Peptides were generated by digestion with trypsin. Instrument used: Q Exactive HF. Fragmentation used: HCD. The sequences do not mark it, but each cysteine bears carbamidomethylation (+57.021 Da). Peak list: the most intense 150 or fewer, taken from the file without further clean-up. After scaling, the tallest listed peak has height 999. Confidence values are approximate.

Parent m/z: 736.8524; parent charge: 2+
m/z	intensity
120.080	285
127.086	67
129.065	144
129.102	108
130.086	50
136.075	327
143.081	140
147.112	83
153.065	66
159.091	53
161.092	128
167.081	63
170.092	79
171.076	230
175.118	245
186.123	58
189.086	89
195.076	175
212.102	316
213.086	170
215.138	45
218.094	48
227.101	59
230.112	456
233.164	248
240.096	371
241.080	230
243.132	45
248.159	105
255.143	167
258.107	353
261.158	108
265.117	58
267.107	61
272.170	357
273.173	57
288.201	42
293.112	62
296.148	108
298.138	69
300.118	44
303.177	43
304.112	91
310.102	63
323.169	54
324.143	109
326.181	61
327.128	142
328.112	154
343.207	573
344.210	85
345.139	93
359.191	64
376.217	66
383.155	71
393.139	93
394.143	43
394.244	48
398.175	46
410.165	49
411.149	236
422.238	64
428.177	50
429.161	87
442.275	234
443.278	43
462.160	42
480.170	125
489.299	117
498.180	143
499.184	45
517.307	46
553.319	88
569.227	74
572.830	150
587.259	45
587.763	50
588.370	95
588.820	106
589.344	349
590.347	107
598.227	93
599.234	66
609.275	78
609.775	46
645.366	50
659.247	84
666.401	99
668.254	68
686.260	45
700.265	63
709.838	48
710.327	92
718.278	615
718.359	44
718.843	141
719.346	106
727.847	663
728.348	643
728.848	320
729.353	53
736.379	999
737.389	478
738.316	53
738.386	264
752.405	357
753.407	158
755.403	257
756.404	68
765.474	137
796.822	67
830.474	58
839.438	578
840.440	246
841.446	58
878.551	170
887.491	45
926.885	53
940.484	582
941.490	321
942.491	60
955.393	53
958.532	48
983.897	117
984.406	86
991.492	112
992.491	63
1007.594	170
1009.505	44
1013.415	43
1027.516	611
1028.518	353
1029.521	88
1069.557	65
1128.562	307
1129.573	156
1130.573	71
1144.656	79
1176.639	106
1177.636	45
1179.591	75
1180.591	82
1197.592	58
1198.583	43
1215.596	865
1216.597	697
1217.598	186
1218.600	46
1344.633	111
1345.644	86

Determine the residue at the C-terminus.
R = arginine.

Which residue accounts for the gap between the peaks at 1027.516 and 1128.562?
The spacing comes out at 101.046. That corresponds to threonine (T), residue mass 101.048.

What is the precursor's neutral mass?
Result 1471.690 Da; calc: (m/z − 1.00728) × 2.

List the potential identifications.
#1 QESTSTSYFVAPR - 99%

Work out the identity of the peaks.
y1 = 175.118 | y2 = 272.170 | y3 = 343.207 | y4 = 442.275 | y5 = 589.344 | y6 = 752.405 | y7 = 839.438 | y8 = 940.484 | y9 = 1027.516 | y10 = 1128.562 | y11 = 1215.596 | y12 = 1344.633 | b2 = 258.107 | b3 = 345.139 | y2-NH3 = 255.143 | y3-NH3 = 326.181 | y9-H2O = 1009.505 | y11-H2O = 1197.592 | b2-H2O = 240.096 | b2-NH3 = 241.080 | b3-H2O = 327.128 | b3-NH3 = 328.112 | b4-H2O = 428.177 | b4-NH3 = 429.161 | b9-H2O = 1013.415 | a2 = 230.112 | prec-H2O++ = 727.847 | int. ST-CO = 161.092 | int. ST-H2O = 171.076 | int. ST = 189.086 | immonium F = 120.080 | immonium Y = 136.075 | y2 isotope = 273.173 | y3 isotope = 344.210 | y4 isotope = 443.278 | y5 isotope = 590.347 | prec-H2O++ isotope = 728.348 | prec-H2O++ 2nd isotope = 728.848 | prec-H2O++ 3rd isotope = 729.353 | y6 isotope = 753.407 | y7 isotope = 840.440 | y7 2nd isotope = 841.446 | y8 isotope = 941.490 | y8 2nd isotope = 942.491 | y9 isotope = 1028.518 | y9 2nd isotope = 1029.521 | y10 isotope = 1129.573 | y10 2nd isotope = 1130.573 | y11 isotope = 1216.597 | y11 2nd isotope = 1217.598 | y11 3rd isotope = 1218.600 | y12 isotope = 1345.644